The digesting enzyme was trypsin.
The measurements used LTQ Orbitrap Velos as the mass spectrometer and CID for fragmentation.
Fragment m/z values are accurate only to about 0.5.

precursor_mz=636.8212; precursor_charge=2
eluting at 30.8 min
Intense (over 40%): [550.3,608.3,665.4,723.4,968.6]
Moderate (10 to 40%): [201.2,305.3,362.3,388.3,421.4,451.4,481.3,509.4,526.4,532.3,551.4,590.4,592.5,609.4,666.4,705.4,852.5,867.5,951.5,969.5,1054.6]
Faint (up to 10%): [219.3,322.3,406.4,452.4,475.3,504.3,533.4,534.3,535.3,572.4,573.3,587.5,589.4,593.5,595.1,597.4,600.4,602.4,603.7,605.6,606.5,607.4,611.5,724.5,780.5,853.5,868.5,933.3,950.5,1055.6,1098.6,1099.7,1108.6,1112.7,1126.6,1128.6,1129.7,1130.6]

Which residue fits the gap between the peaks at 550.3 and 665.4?
Here the gap is 115.1, a match for aspartate (D) with its residue mass of 115.0.

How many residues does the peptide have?
8 residues.

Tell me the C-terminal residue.
Arginine, written R.

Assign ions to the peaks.
y2 +FR 322.3, y3 +V 421.4, y4 +E 550.3, y5 +D 665.4, y6 +D 780.5, y7 +S 867.5, b1 +[iTRAQ8plex]-T 406.4, b3 +SD 608.3, b4 +D 723.4, b5 +E 852.5, b6 +V 951.5, b7 +F 1098.6, y2-NH3 305.3, y4-H2O 532.3, b2-H2O 475.3, b3-H2O 590.4, b4-H2O 705.4, y4 M+1 551.4, y5 M+1 666.4, b4 M+1 724.5, b5 M+1 853.5, y7 M+1 868.5, b7 M+1 1099.7

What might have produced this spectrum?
{"[iTRAQ8plex]-TSDDEVFR": 0.99}

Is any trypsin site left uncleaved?
It has none.

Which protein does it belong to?
Carboxypeptidase D (Cpd, Q9JHW1, Rattus norvegicus), residues 282 to 289.